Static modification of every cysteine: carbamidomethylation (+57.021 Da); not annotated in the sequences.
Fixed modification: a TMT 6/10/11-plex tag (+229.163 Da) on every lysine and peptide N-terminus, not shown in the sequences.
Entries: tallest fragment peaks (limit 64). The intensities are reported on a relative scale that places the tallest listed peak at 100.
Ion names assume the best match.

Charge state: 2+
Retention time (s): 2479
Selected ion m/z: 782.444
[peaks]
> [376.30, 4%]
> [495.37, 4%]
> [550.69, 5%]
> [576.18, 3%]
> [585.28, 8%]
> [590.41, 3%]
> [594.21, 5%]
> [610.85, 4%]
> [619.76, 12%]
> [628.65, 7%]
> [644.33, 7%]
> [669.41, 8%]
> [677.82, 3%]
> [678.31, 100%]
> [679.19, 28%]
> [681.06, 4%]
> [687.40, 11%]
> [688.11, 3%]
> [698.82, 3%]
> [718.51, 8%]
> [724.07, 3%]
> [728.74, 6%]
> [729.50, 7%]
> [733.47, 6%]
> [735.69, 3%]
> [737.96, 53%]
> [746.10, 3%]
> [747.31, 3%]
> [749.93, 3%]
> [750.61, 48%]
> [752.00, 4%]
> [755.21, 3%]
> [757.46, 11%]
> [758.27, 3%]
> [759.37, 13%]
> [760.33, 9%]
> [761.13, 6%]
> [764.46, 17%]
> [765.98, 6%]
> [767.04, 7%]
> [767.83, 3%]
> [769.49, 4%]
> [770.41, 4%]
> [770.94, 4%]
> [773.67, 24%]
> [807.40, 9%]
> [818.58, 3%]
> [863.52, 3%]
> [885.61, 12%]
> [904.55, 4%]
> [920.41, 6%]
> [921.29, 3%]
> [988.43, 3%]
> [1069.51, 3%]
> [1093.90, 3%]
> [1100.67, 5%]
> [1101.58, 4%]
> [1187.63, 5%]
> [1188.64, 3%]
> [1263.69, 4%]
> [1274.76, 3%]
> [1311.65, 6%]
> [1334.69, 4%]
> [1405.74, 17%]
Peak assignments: 807.40 y9+, 920.41 y10+, 644.33 b4+, 757.46 b5+, 885.61 b6+, 1100.67 b9+, 1187.63 b10+, 1274.76 b11+, 729.50 a5+, 773.67 precursor-H2O++, 758.27 b5+ isotope, 921.29 y10+ isotope, 1101.58 b9+ isotope, 1188.64 b10+ isotope
Call: VTTIIQGGTSSVTA - probable, 90%
Elemental formula: C64[13C]4H119N16[15N]O24 | Monoisotopic mass: 1562.8718 Da | Intensity explained: 17% | Protein match: Isocitrate lyase (aceA, P0A9G6) | Residues: 411-424 | Taxon: Escherichia coli | Precursor neutral mass: 1562.873 Da

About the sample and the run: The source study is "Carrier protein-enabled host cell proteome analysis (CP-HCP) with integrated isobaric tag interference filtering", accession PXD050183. Species of origin: Escherichia coli. Recorded for this sample: strain: DH5-alpha; material: cell lysate digest; medium: LB broth. Protease used: trypsin. Fragment spectra were generated by CID and measured on Orbitrap Fusion. Fragment tolerance: 0.5 m/z.